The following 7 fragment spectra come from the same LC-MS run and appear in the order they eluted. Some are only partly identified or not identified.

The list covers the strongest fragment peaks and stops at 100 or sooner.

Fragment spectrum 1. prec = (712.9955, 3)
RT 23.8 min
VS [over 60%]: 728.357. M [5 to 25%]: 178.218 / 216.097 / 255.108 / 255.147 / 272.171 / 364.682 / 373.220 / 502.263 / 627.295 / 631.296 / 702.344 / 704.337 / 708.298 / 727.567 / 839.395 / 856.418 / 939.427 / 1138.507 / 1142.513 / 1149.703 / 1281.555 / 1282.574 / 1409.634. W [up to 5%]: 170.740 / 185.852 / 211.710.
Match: VSQGSKDPAEGD(-h2o)GAQPEETPR (prob. 0.35) or none of these (prob. 0.65)
Peak annotations: [(728.357, "y6"), (502.263, "y4"), (364.682, "y6++"), (631.296, "y5"), (856.418, "y7"), (1409.634, "b15"), (1138.507, "y11"), (839.395, "y7-NH3"), (1281.555, "b14"), (272.171, "y2"), (216.097, "SQ internal"), (373.220, "y3"), (702.344, "b7"), (255.147, "y2-NH3")]

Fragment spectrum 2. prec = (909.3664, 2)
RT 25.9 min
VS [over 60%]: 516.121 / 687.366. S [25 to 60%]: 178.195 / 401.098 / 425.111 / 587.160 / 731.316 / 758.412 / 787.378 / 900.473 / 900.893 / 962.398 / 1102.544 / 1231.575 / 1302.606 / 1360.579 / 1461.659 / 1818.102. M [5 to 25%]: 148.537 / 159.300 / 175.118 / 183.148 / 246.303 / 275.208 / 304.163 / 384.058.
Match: C(pyrocam)PC(cam)DAETDQAPEGEKK (prob. 0.40) or none of these (prob. 0.60)
Peak annotations: [(516.121, "b4"), (687.366, "y6"), (401.098, "b3"), (587.160, "b5"), (1102.544, "y10"), (1231.575, "y11"), (758.412, "y7"), (1302.606, "y12"), (275.208, "y2")]

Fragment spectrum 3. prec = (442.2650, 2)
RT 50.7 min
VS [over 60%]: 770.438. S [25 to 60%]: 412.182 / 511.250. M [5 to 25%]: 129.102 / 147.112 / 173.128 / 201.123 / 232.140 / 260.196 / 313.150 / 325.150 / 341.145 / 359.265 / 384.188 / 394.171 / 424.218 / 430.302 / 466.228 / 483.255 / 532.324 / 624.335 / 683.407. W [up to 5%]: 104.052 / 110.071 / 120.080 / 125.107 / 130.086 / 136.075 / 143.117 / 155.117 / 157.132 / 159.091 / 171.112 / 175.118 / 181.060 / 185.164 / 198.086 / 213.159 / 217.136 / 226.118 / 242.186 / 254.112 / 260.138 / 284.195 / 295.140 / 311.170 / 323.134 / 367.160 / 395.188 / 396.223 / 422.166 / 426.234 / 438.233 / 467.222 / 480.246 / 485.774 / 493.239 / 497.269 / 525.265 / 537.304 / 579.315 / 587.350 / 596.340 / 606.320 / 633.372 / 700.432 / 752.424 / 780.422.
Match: LSD(-h2o)GVAVLK (prob. 0.85) or none of these (prob. 0.15)
Explained intensity: 56%
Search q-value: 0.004
Peak annotations: [(770.438, "y8"), (683.407, "y7"), (260.196, "y2"), (173.128, "a2"), (325.150, "D(-h2o)GVA internal"), (341.145, "SD(-h2o)GV internal"), (359.265, "y3"), (430.302, "y4"), (147.112, "y1"), (201.123, "b2"), (129.102, "y1-H2O"), (624.335, "b7"), (130.086, "y1-NH3"), (596.340, "a7"), (752.424, "y8-H2O"), (171.112, "VA internal"), (525.265, "b6"), (242.186, "y2-H2O"), (606.320, "b7-H2O"), (254.112, "D(-h2o)GV internal"), (185.164, "VL-CO internal"), (497.269, "a6"), (284.195, "AVL internal"), (213.159, "VL internal"), (143.117, "VA-CO internal")]

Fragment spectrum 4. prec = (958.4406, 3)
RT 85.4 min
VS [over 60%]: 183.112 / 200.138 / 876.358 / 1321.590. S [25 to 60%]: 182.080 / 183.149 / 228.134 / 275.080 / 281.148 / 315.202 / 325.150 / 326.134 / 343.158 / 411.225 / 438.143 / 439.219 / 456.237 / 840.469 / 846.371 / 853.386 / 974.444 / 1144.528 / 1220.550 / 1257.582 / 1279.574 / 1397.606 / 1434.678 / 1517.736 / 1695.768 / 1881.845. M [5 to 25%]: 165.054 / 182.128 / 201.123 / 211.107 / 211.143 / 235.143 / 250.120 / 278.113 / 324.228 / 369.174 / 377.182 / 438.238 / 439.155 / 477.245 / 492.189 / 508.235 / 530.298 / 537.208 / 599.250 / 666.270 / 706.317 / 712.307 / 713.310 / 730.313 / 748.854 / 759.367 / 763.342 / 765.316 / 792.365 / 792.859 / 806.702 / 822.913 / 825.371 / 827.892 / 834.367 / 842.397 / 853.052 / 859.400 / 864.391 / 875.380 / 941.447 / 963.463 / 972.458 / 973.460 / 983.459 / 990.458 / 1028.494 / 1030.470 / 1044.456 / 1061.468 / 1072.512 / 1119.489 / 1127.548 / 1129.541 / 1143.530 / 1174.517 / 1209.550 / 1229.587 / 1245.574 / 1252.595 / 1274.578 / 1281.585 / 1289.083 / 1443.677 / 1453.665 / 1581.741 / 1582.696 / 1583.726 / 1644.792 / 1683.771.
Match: QVDLC(cam)NYVSVNGATAHPHIENDGTVY (prob. 0.99)
Explained intensity: 43%
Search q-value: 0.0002
Peak annotations: [(200.138, "a2"), (876.358, "b7-NH3"), (439.219, "y4"), (281.148, "y2"), (1144.528, "y10"), (182.080, "y1"), (326.134, "b3-NH3"), (438.143, "C(cam)NY internal"), (325.150, "b3-H2O"), (1881.845, "y18"), (228.134, "b2"), (1257.582, "y23-NH3++"), (343.158, "b3"), (1695.768, "y16"), (974.444, "b8-H2O"), (456.237, "b4"), (875.380, "b7-H2O"), (1274.578, "b11-H2O"), (1209.550, "y22++"), (1453.665, "y13"), (1061.468, "b9-H2O"), (730.313, "b6"), (438.238, "b4-H2O"), (211.107, "b2-NH3"), (537.208, "C(cam)NYV internal"), (1581.741, "y15"), (1072.512, "y20++"), (1129.541, "y21++"), (712.307, "b6-H2O"), (973.460, "b18-H2O++"), (941.447, "y18++"), (377.182, "NYV internal"), (706.317, "PHIEND internal"), (1030.470, "b19-NH3++"), (1281.585, "y11"), (477.245, "PHIE internal"), (599.250, "b5-NH3")]

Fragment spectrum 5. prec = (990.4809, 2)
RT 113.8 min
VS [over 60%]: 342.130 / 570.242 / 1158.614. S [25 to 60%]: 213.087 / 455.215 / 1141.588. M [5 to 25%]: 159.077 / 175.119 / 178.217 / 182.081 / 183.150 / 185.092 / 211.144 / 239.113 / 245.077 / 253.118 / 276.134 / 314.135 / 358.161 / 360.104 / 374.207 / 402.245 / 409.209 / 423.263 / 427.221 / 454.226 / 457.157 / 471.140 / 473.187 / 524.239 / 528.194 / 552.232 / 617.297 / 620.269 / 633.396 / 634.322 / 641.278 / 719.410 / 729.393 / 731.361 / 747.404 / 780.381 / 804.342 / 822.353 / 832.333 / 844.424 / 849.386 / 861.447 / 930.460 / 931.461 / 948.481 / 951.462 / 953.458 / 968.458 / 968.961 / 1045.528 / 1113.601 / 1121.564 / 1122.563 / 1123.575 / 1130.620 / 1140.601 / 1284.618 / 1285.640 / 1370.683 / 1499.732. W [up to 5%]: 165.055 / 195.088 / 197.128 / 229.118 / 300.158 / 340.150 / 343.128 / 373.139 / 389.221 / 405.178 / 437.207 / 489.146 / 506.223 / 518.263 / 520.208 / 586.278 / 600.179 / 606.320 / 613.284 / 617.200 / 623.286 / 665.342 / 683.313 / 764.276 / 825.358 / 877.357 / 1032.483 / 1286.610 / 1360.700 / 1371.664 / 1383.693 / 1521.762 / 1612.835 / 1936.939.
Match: KLDNYLNSPLPDEIDAY (prob. 0.99)
Explained intensity: 52%
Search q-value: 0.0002
Peak annotations: [(1158.614, "b10"), (342.130, "PDE internal"), (570.242, "PDEID internal"), (455.215, "LPDE internal"), (1141.588, "b10-NH3"), (948.481, "b8"), (822.353, "y7"), (747.404, "b6"), (182.081, "y1"), (358.161, "DEI internal"), (641.278, "PDEIDA internal"), (1130.620, "a10"), (1499.732, "b13"), (931.461, "b8-NH3"), (844.424, "b7-NH3"), (861.447, "b7"), (253.118, "y2"), (634.322, "b5"), (473.187, "DEID internal"), (1045.528, "b9"), (1370.683, "b12"), (617.297, "b5-NH3"), (1140.601, "b10-H2O"), (454.226, "b4-NH3"), (930.460, "b8-H2O"), (719.410, "a6"), (729.393, "b6-H2O"), (804.342, "y7-H2O"), (340.150, "DEI-H2O internal"), (1612.835, "b14"), (1032.483, "y9"), (506.223, "LDNY internal")]

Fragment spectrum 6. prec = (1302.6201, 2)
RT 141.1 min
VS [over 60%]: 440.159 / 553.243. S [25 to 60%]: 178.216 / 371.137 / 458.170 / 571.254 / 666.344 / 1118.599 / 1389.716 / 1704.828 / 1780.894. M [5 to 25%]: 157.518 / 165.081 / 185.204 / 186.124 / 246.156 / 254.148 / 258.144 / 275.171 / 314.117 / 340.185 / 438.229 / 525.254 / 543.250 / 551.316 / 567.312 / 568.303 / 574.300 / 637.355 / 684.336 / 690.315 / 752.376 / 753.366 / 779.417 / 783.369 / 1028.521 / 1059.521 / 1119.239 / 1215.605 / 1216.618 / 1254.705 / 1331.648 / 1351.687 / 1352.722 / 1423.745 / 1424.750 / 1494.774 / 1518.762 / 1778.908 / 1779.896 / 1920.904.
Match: C(pyrocam)AVGSILSEGEESPSPELIDLYQK (prob. 0.70) or none of these (prob. 0.30)
Peak annotations: [(553.243, "b6-H2O"), (440.159, "b5-H2O"), (1389.716, "y12"), (666.344, "y5"), (371.137, "b4"), (571.254, "b6"), (1704.828, "y15"), (1118.599, "y9"), (458.170, "b5"), (684.336, "b7"), (438.229, "y3"), (314.117, "b3"), (551.316, "y4"), (1518.762, "y13"), (1920.904, "y17"), (258.144, "y2-NH3"), (779.417, "y6"), (753.366, "b8-H2O"), (275.171, "y2"), (637.355, "PSPELI internal"), (340.185, "PEL internal")]

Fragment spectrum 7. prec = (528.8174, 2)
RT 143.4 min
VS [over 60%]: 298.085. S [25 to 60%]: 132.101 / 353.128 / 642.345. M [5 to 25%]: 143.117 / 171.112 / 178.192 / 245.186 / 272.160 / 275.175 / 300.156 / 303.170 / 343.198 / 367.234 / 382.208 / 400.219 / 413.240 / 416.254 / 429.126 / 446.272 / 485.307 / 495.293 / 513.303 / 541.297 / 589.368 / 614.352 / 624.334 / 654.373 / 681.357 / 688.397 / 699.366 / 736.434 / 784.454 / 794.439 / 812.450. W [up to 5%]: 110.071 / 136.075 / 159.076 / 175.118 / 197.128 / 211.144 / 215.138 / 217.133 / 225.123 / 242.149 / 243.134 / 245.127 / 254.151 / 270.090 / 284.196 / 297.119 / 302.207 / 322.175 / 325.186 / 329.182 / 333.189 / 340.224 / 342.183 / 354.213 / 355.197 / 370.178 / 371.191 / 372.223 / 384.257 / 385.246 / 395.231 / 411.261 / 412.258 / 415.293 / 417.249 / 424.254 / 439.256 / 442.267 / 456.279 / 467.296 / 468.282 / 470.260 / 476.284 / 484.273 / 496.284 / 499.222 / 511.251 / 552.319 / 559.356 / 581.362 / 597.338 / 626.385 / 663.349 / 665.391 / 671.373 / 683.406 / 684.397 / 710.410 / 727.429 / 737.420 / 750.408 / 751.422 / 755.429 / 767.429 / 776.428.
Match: TGLAGLEIGIL (prob. 0.99)
Explained intensity: 38%
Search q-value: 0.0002
Peak annotations: [(132.101, "y1"), (642.345, "b7"), (794.439, "b9-H2O"), (812.450, "b9"), (513.303, "b6"), (624.334, "b7-H2O"), (272.160, "b3"), (485.307, "a6"), (245.186, "y2"), (784.454, "a9"), (495.293, "b6-H2O"), (300.156, "GLE internal"), (400.219, "b5"), (614.352, "a7"), (343.198, "b4"), (382.208, "b5-H2O"), (413.240, "GLEI internal"), (755.429, "b8"), (372.223, "a5"), (159.076, "b2"), (284.196, "y3-H2O"), (371.191, "AGLE internal"), (415.293, "y4"), (737.420, "b8-H2O"), (727.429, "a8"), (302.207, "y3"), (242.149, "GLA internal"), (254.151, "b3-H2O"), (325.186, "b4-H2O")]

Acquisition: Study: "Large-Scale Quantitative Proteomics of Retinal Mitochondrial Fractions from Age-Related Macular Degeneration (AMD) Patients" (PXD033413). Sample origin: Homo sapiens. Recorded for this sample: material: retinal pigment epithelium, organelle-enriched fraction; clinical group: early AMD (Minnesota Grading System stage 2). The peptides come from proteins digested with trypsin. MS/MS acquired on Orbitrap Fusion Lumos.